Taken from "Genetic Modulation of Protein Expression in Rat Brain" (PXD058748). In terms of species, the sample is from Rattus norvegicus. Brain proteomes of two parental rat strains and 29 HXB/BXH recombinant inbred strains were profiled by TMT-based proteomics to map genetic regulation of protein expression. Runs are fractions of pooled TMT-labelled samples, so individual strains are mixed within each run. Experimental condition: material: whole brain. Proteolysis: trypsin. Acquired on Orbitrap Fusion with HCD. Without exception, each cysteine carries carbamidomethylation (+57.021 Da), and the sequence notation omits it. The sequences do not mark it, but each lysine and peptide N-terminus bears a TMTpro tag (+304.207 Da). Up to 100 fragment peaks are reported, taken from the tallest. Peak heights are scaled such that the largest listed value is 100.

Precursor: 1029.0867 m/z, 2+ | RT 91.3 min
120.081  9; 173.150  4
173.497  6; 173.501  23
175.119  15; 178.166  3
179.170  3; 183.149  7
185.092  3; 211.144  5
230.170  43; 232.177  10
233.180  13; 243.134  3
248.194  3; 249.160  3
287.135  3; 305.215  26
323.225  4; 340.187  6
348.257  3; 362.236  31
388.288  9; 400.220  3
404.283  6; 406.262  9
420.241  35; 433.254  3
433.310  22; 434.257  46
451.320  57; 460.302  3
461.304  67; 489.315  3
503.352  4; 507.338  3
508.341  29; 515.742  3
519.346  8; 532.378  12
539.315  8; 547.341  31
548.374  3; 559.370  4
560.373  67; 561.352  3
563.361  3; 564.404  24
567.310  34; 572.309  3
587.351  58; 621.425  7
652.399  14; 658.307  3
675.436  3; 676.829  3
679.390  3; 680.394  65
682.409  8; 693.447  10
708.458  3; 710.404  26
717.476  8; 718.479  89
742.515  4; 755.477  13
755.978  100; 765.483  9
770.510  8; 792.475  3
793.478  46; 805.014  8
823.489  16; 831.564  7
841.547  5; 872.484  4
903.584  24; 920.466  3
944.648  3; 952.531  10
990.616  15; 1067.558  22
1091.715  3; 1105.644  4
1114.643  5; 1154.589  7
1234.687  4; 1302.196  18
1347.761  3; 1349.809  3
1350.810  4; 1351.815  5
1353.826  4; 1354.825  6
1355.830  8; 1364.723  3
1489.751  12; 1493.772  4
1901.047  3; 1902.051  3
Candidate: ELYLEDSPLELK
Posterior probability: 99%
PTMs: only the fixed ones; Calculated mass: 2056.1589 Da; Error: -0.0 ppm; Explained intensity: 27%; Backbone bonds with an ion: 10 of 11; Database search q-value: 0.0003; Observed mass: 2056.159 Da
Identified fragments:
intact tag	305.22
internal-PLE	340.19
a1	406.26
y1-H2O	433.31
b1	434.26
y1	451.32
a2	519.35
b2	547.34
y2	564.40
y3-H2O	675.44
a3	682.41
y3	693.45
b3	710.40
b4	823.49
y5	903.58
b5	952.53
y6	990.62
b6	1067.56
y7	1105.64
b7	1154.59
y8	1234.69
y9	1347.76
b9	1364.72
b10	1493.77